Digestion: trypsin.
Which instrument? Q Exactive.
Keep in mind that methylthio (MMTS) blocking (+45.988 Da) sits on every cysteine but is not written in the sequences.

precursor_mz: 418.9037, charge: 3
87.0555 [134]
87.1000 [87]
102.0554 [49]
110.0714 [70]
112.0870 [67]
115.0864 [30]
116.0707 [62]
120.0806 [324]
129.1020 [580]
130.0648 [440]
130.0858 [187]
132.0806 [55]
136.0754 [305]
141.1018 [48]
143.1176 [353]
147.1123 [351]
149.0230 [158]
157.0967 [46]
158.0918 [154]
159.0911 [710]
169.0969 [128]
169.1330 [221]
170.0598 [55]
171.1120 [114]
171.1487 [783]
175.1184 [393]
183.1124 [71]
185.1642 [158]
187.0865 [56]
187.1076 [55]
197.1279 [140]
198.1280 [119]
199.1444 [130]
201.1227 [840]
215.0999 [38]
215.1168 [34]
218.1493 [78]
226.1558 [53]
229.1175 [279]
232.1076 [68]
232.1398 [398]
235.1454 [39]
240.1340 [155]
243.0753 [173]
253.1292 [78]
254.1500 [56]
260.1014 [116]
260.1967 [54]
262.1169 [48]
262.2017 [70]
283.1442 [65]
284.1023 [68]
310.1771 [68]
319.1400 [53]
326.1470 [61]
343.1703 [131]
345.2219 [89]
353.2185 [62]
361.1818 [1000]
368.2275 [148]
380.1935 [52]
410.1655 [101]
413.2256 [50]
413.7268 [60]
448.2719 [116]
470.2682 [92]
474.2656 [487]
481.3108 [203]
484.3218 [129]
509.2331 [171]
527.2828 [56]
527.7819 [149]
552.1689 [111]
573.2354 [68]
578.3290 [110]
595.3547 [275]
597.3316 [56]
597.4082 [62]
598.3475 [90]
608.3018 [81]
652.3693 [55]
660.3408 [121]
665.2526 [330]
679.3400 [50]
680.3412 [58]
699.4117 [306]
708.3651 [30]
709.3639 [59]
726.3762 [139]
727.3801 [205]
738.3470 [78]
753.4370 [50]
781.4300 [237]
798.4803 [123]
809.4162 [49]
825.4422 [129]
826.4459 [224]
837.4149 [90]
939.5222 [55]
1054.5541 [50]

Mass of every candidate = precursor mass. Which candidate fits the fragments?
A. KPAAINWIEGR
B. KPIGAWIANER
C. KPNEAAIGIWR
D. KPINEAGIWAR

Chosen: A (KPAAINWIEGR). For the b and y ions, the match counts are 10 for A, 2 for B, 3 for C and 2 for D.

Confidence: almost certain, 99%
Fragment assignments: 175.1184 is y1, 232.1398 is y2, 361.1818 is y3, 474.2656 is y4, 660.3408 is y5, 226.1558 is b2, 368.2275 is b4, 481.3108 is b5, 595.3547 is b6, 781.4300 is b7, 158.0918 is y1-NH3, 343.1703 is y3-H2O, 578.3290 is b6-NH3, 753.4370 is a7, 413.2256 is precursor-NH3+++, 240.1340 is internal PAA, 353.2185 is internal PAAI, 87.0555 is imm. N, 102.0554 is imm. E, 112.0870 is imm. R-NH3, 159.0911 is imm. W